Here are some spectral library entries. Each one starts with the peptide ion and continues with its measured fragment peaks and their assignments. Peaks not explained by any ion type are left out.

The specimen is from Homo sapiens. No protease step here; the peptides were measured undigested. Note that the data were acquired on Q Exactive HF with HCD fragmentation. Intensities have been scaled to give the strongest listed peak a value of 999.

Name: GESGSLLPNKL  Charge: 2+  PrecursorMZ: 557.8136
84.045 153 immonium E-H2O
84.081 315 immonium K-NH3
86.097 999 immonium L/I
87.056 52 immonium N
102.056 195 immonium E
132.102 193 y1
145.061 59 SG internal
159.077 560 a2
173.129 130 SL-CO internal
183.113 49 SL-H2O internal
187.072 614 b2
199.181 70 LL-CO internal
201.124 113 SL internal
212.103 215 PN internal
227.175 44 LL internal
232.093 63 SGS internal
243.146 72 NK internal
256.093 47 b3-H2O
260.197 285 y2
274.104 93 b3
313.115 52 b4-H2O
340.199 410 PNK internal
345.179 67 SGSL internal
374.240 54 y3
453.282 102 y4-H2O
454.266 143 y4-NH3
471.293 866 y4
513.232 69 b6-H2O
584.378 170 y5
626.316 67 b7-H2O
697.462 43 y6
784.494 54 y7
841.517 63 y8
928.547 136 y9
How sure: 99%

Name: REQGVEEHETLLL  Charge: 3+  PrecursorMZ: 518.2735
110.072 203 immonium H
132.102 726 y1
245.186 93 y2
267.109 32 EH internal
471.232 34 b4
483.226 271 b8++
538.740 26 b9-H2O++
547.748 539 b9++
570.302 35 b5
589.266 999 b10-H2O++
598.272 829 b10++
645.808 209 b11-H2O++
654.813 190 b11++
699.338 79 b6
711.355 36 b12++
828.385 147 b7
965.446 45 b8
How sure: 99%

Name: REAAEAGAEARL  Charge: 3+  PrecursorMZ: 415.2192
86.097 234 immonium L/I
101.071 244 AG-CO internal
102.055 412 immonium E
112.087 39 immonium R-NH3
129.066 240 AG internal
132.102 128 y1
173.092 93 EA-CO internal
183.077 31 EA-H2O internal
200.103 28 AGA internal
201.087 84 EA internal
235.640 54 y4-H2O++
258.109 37 EAG internal
271.177 44 y2-NH3
279.137 35 b5++
280.164 56 y5++
286.152 41 b2
288.203 31 y2
314.656 35 b6++
329.192 37 a3
339.178 45 b3-H2O
342.214 32 y3-NH3
357.189 193 b3
359.240 490 y3
400.231 122 a4
428.226 484 b4
470.273 80 y4-H2O
488.283 620 y4
529.273 209 a5
557.268 999 b5
559.320 207 y5
600.310 63 a6
616.342 528 y6
628.306 109 b6
657.331 50 a7
667.316 41 b7-H2O
685.327 276 b7
687.381 144 y7
728.368 28 a8
756.365 35 b8
How sure: 99%

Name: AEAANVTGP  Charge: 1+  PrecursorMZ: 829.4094
70.066 245 immonium P
72.082 172 immonium V
87.056 149 immonium N
116.071 341 y1
173.092 391 y2
201.087 550 b2
257.125 681 AAN internal
272.124 999 b3
274.140 545 y3
285.156 300 ANV internal
315.166 344 a4
343.162 438 b4
355.198 157 y4-H2O
356.193 387 AANV internal
372.190 139 NVTG internal
386.168 155 EAAN internal
386.204 184 ANVT internal
439.194 117 b5-H2O
440.178 604 b5-NH3
457.205 632 b5
528.281 197 a6
539.246 566 b6-NH3
556.273 854 b6
640.295 183 b7-NH3
657.321 182 b7
696.330 122 b8-H2O
714.341 116 b8
How sure: 99%